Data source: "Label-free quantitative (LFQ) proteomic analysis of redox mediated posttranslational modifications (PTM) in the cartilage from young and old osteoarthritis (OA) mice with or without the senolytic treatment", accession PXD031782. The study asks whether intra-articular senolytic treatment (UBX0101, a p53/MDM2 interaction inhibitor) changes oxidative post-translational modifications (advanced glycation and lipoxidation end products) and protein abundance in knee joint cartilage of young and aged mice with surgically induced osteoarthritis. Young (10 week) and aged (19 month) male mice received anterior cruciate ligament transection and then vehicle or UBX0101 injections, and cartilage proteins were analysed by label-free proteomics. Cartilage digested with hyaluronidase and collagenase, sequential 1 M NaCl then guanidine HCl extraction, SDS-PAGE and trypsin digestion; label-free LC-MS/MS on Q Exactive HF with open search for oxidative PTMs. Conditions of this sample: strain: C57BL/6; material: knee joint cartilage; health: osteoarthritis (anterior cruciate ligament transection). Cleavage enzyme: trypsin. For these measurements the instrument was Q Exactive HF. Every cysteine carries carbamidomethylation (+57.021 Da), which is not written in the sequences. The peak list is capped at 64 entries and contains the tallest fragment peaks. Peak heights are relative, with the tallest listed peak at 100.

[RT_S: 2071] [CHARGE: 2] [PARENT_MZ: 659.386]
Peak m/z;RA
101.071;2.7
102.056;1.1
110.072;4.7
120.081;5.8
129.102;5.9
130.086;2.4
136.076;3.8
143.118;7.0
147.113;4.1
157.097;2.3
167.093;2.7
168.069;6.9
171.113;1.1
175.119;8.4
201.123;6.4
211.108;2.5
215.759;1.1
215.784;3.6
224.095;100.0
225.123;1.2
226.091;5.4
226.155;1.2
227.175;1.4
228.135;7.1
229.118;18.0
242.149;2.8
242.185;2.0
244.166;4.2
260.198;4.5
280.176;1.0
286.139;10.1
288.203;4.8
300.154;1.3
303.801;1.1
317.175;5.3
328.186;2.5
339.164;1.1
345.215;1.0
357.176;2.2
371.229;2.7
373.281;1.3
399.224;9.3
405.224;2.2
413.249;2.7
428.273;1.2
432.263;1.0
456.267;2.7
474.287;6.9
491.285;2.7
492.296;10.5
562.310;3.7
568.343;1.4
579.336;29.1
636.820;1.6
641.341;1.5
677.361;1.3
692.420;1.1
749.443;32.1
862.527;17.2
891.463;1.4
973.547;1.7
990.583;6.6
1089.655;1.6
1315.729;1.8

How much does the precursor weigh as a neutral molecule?
1316.757 Da, where the mass equals 2 times (m/z − 1.00728).

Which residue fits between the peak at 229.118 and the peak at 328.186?
With a residue mass of 99.068, valine (V) matches the gap of 99.068.

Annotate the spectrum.
175.119  y1
288.203  y2
579.336  y5
692.420  y6
749.443  y7
862.527  y8
990.583  y9
1089.655  y10
229.118  b2
328.186  b3
562.310  y5-NH3
211.108  b2-H2O
201.123  a2
339.164  internal-EVQ-H2O
357.176  internal-EVQ
405.224  internal-IPGH
101.071  Imm-Q
102.056  Imm-E
110.072  Imm-H

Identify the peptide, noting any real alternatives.
VEVQIGIPGHLR - 99%